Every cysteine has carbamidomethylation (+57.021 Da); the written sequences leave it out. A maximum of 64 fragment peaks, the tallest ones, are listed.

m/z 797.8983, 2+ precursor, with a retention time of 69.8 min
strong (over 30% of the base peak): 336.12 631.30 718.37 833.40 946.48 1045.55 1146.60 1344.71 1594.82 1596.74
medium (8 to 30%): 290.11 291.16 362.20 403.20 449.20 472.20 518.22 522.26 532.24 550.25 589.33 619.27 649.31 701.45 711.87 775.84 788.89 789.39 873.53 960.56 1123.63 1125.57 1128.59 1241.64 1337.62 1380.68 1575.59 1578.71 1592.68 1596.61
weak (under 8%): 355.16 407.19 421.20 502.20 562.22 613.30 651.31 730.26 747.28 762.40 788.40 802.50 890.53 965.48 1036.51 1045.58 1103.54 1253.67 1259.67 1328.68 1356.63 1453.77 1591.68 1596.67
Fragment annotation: 291.16 y3; 362.20 y4; 589.33 y6; 718.37 y7; 833.40 y8; 946.48 y9; 1045.55 y10; 1146.60 y11; 1259.67 y12; 711.87 y13++; 336.12 b3; 449.20 b4; 550.25 b5; 649.31 b6; 762.40 b7; 1128.59 y11-H2O; 532.24 b5-H2O; 631.30 b6-H2O; 421.20 a4; 522.26 a5; 788.89 prec-H2O++; 789.39 prec-NH3++; 472.20 int. LDEN
Candidates, best first: {"GDYITVLDENIASGK": 0.99}
PTMs: none
Mass error: -4.1 ppm
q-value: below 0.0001
Precursor neutral mass: 1593.782 Da
Order taken from the database: G1-D2, N10-I11, S13-K15

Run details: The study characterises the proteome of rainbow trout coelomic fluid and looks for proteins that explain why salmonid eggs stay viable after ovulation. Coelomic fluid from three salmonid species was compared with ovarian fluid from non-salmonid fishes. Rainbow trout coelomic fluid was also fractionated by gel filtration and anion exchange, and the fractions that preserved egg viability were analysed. Digestion was done with trypsin. The experiment used timsTOF Pro as its mass spectrometer.